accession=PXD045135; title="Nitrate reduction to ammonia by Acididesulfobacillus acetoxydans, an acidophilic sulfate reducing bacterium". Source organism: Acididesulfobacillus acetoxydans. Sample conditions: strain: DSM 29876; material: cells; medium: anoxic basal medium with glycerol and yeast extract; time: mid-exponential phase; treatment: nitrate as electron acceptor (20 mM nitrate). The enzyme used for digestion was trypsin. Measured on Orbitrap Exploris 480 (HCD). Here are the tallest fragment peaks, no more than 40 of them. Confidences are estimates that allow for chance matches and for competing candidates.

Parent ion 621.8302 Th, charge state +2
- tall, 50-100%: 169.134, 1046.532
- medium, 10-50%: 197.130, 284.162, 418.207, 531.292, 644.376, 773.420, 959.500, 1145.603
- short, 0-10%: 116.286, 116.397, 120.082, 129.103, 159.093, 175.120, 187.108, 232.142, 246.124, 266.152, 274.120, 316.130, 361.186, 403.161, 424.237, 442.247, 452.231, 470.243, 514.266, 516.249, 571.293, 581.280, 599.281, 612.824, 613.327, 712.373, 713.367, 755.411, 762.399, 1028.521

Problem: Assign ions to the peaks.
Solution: y1 +R (175.120), y2 +G (232.142), y3 +E (361.186), y4 +G (418.207), y5 +L (531.292), y5^2 (266.152), y6 +L (644.376), y7 +E (773.420), y8 +W (959.500), y9 +S (1046.532), y10 +V (1145.603), b2 +PV (197.130), b3 +S (284.162), b4 +W (470.243), b5 +E (599.281), b6 +L (712.373), y5-NH3 (514.266), y7-H2O (755.411), y9-H2O (1028.521), b4-H2O (452.231), b5-H2O (581.280), a2 (169.134), a4 (442.247), a5 (571.293), prec-H2O^2 (612.824), VS internal (187.108), SW-CO internal (246.124), SW internal (274.120), WE internal (316.130), SWE internal (403.161), SWEL internal (516.249), W immonium (159.093)

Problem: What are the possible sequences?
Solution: PVSWELLGEGR
Estimated confidence: confident

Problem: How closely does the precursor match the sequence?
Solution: The m/z calculates to 621.8275, so the error is +4.4 ppm.

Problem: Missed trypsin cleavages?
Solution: None were missed.

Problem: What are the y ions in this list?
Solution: y1, y2, y3, y4, y5, y6, y7, y8, y9 and y10.

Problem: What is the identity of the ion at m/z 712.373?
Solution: That peak, m/z 712.373, is b6: the first 6 residues (PVSWEL), charge 1+.